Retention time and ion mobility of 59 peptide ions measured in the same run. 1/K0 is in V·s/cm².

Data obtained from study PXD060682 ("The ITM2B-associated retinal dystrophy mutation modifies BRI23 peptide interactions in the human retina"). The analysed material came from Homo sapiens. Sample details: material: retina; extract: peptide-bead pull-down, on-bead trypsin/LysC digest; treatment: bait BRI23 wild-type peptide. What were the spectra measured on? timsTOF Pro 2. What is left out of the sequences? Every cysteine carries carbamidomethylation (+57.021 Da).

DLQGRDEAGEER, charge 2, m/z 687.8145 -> 1/K0 0.939, RT 6.5 min
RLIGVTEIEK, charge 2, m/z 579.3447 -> 1/K0 0.911, RT 18.2 min
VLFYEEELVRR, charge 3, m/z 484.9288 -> 1/K0 0.784, RT 30.5 min
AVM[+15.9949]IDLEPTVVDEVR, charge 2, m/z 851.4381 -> 1/K0 1.096, RT 36.8 min
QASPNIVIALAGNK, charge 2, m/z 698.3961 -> 1/K0 0.996, RT 33.1 min
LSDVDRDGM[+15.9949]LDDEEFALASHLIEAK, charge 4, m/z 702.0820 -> 1/K0 0.947, RT 41.1 min
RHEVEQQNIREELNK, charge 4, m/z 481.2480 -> 1/K0 0.780, RT 10.3 min
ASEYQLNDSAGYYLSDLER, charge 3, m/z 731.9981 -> 1/K0 1.005, RT 35.6 min
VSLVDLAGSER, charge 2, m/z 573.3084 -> 1/K0 0.891, RT 28.5 min
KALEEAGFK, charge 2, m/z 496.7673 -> 1/K0 0.837, RT 10.4 min
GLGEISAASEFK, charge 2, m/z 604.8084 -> 1/K0 0.913, RT 26.0 min
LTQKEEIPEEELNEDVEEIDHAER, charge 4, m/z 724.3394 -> 1/K0 0.934, RT 32.1 min
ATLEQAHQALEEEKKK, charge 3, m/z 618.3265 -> 1/K0 0.884, RT 12.6 min
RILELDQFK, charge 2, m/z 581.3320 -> 1/K0 0.916, RT 25.8 min
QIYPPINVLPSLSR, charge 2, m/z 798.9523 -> 1/K0 1.055, RT 38.8 min
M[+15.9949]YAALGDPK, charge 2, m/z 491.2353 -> 1/K0 0.856, RT 12.4 min
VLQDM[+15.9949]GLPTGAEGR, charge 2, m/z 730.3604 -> 1/K0 0.998, RT 24.6 min
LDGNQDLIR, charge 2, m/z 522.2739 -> 1/K0 0.852, RT 15.3 min
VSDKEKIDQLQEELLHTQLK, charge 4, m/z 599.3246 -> 1/K0 0.858, RT 33.5 min
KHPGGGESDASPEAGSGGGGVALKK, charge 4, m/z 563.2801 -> 1/K0 0.858, RT 7.4 min
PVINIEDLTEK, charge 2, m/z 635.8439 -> 1/K0 0.922, RT 33.4 min
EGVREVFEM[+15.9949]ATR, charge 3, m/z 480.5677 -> 1/K0 0.767, RT 28.0 min
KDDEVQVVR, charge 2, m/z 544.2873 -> 1/K0 0.849, RT 8.5 min
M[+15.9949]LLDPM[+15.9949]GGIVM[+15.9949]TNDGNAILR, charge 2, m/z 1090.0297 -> 1/K0 1.233, RT 40.0 min
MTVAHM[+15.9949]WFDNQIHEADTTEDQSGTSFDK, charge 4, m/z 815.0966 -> 1/K0 1.016, RT 31.6 min
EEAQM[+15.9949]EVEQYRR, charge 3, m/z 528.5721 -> 1/K0 0.801, RT 13.7 min
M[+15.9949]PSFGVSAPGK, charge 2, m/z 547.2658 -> 1/K0 0.861, RT 17.2 min
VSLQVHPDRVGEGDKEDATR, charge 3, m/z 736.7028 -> 1/K0 1.002, RT 12.6 min
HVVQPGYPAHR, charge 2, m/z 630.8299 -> 1/K0 0.936, RT 7.8 min
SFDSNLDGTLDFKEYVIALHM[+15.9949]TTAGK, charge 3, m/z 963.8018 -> 1/K0 1.151, RT 40.3 min
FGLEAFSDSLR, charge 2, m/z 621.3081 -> 1/K0 0.968, RT 35.8 min
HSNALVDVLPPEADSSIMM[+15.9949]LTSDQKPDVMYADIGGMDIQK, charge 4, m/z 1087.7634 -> 1/K0 1.189, RT 41.8 min
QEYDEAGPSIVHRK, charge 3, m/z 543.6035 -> 1/K0 0.839, RT 11.2 min
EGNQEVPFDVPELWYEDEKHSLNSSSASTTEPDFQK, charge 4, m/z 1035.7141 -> 1/K0 1.071, RT 38.2 min
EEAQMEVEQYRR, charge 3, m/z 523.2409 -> 1/K0 0.808, RT 13.8 min
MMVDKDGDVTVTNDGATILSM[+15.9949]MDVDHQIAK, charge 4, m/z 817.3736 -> 1/K0 1.045, RT 38.7 min
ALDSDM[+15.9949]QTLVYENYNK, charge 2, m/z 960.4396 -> 1/K0 1.151, RT 32.3 min
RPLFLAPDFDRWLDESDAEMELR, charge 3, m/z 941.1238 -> 1/K0 1.022, RT 42.0 min
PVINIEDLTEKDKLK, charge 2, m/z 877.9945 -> 1/K0 1.166, RT 30.3 min
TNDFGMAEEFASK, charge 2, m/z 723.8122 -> 1/K0 0.999, RT 30.0 min
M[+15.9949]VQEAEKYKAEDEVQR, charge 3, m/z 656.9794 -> 1/K0 0.913, RT 9.4 min
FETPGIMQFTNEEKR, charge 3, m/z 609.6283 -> 1/K0 0.930, RT 30.8 min
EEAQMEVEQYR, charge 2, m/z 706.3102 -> 1/K0 0.977, RT 16.2 min
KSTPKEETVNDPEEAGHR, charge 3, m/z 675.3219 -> 1/K0 0.908, RT 6.2 min
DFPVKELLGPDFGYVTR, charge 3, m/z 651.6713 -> 1/K0 0.943, RT 41.3 min
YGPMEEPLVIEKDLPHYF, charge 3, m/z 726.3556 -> 1/K0 0.910, RT 41.4 min
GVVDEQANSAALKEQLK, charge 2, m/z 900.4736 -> 1/K0 1.148, RT 18.8 min
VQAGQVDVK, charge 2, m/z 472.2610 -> 1/K0 0.803, RT 9.0 min
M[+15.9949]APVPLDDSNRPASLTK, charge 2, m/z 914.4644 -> 1/K0 1.097, RT 18.0 min
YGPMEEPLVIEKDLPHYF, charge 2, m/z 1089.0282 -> 1/K0 1.234, RT 41.4 min
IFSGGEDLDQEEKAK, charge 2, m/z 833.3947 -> 1/K0 1.119, RT 14.9 min
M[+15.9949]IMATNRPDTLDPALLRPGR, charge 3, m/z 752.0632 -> 1/K0 0.995, RT 28.0 min
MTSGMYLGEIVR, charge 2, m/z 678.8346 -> 1/K0 0.979, RT 32.5 min
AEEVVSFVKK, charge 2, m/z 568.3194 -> 1/K0 0.905, RT 16.7 min
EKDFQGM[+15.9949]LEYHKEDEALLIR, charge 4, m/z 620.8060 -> 1/K0 0.898, RT 30.6 min
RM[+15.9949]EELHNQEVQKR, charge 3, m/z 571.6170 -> 1/K0 0.829, RT 6.3 min
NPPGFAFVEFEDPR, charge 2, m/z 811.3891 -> 1/K0 1.056, RT 38.1 min
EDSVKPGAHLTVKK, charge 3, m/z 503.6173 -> 1/K0 0.815, RT 7.6 min
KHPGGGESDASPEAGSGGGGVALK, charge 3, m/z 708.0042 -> 1/K0 0.884, RT 9.2 min